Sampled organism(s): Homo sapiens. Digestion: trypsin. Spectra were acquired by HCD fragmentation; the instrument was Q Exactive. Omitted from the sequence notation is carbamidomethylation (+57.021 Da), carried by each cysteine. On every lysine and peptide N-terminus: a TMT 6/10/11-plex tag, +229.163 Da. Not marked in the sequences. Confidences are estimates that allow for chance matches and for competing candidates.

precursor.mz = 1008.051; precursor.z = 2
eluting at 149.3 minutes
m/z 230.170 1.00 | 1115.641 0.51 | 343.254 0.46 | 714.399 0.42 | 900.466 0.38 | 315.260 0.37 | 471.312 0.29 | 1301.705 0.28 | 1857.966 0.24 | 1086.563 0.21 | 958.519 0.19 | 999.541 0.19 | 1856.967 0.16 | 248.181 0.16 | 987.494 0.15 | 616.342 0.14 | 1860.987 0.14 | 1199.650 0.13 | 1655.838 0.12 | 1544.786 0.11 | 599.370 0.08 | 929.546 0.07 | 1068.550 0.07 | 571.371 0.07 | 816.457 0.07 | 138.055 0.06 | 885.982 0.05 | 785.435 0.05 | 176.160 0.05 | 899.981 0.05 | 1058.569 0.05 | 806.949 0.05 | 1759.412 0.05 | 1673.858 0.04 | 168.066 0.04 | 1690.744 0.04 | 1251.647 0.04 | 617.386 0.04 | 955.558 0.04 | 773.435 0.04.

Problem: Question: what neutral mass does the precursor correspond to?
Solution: Evaluating 2 × (m/z − 1.00728) gives 2014.087 Da.

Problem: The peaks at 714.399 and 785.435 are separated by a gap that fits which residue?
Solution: The gap is 71.036, which matches alanine (A), residue mass 71.037.

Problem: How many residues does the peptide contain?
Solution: The peptide is 17 residues long.

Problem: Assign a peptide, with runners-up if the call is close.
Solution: IQQDADSVITVGRGEVV (prob. 0.99)

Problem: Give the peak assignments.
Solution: 230.170 (whole tag), 315.260 (a1), 343.254 (b1), 471.312 (b2), 571.371 (a3), 599.370 (b3), 616.342 (y6), 714.399 (b4), 785.435 (b5), 806.949 (b13++), 816.457 (y8), 899.981 (b15++), 900.466 (b6), 929.546 (y9), 987.494 (b7), 999.541 (precursor-NH3++), 1058.569 (a8), 1068.550 (b8-H2O), 1086.563 (b8), 1115.641 (y11), 1199.650 (b9), 1301.705 (y13), 1544.786 (y15), 1655.838 (y16-NH3)

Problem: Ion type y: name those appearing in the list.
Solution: y6, y8, y9, y11, y13 and y15.

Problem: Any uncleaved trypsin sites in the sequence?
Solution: The chain stayed uncut after R13, which makes 1.

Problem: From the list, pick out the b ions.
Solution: b1, b2, b3, b4, b5, b6, b7, b8, b9, b13 and b15.

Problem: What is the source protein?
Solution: Golgi resident protein GCP60 (ACBD3, Q9H3P7), residues 387 to 403.